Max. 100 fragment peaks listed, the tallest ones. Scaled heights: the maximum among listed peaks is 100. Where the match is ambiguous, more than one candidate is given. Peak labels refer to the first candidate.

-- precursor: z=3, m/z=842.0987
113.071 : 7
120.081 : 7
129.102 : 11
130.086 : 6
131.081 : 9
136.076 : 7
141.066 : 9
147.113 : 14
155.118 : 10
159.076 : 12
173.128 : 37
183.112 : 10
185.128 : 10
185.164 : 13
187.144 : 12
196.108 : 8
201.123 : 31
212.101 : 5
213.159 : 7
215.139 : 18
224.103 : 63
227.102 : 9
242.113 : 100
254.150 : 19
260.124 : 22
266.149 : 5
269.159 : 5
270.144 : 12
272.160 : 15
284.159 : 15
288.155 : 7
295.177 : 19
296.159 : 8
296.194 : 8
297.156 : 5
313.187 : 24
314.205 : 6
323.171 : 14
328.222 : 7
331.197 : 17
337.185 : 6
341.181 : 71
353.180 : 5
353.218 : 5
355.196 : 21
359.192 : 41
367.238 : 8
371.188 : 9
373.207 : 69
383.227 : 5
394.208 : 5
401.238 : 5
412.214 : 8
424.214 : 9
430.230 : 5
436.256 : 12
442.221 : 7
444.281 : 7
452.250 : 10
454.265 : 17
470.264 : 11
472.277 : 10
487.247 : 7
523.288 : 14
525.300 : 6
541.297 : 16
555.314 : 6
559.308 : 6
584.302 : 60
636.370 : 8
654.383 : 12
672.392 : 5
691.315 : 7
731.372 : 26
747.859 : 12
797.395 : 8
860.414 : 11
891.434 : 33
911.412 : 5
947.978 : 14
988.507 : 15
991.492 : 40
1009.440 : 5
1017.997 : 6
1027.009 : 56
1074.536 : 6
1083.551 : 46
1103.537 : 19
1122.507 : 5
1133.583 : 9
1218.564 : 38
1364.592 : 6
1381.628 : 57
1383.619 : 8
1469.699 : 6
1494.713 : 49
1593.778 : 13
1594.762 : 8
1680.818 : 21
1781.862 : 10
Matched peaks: y1 147.113; y3 373.207; y4 487.247; y5 584.302; y6 731.372; y7 860.414; y8 988.507; y9 1103.537; y10 1218.564; y11 1381.628; y11²⁺ 691.315; y12 1494.713; y12²⁺ 747.859; y13 1593.778; y13²⁺ 797.395; y14 1680.818; y15 1781.862; y15²⁺ 891.434; y16²⁺ 947.978; y17²⁺ 991.492; y18²⁺ 1027.009; y19²⁺ 1083.551; b2 159.076; b3 260.124; b4 359.192; b5 472.277; y1-H2O 129.102; y1-NH3 130.086; y3-H2O 355.196; y11-NH3 1364.592; y18-H2O²⁺ 1017.997; b2-H2O 141.066; b3-H2O 242.113; b4-H2O 341.181; b5-H2O 454.265; b6-H2O 525.300; a2 131.081; a4 331.197; a5 444.281; internal TV-CO 173.128; internal TV-H2O 183.112; internal IA 185.128; internal VI-CO 185.164; internal LT-CO 187.144; internal TV 201.123; internal PN 212.101; internal VI 213.159; internal LT 215.139; internal PE 227.102; internal IAS-H2O 254.150; internal TSV-H2O 270.144; internal IAS 272.160; internal TSV 288.155; internal TVI 314.205; internal LTSV 401.238; immonium F 120.081; immonium Y 136.076
Peptide: GTTVIASLTSVLYDDKEFPNPEK, high, 99%
Theoretical neutral mass: 2523.2745 Da
Cleavages seen: 20 of 22
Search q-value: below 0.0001
Source protein: unspecific monooxygenase (Cyp2c65, Q148B1)
Position in protein: 384-406
Species: Mus musculus
Observed mass: 2523.274 Da
Order taken from the database: G1-T2, P21-E22

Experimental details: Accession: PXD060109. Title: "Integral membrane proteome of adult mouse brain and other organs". Sample from Mus musculus. Experimental condition: genotype: wild type; material: intestine; extract: integral membrane fraction (carbonate-extracted); time: adult. enzyme=trypsin.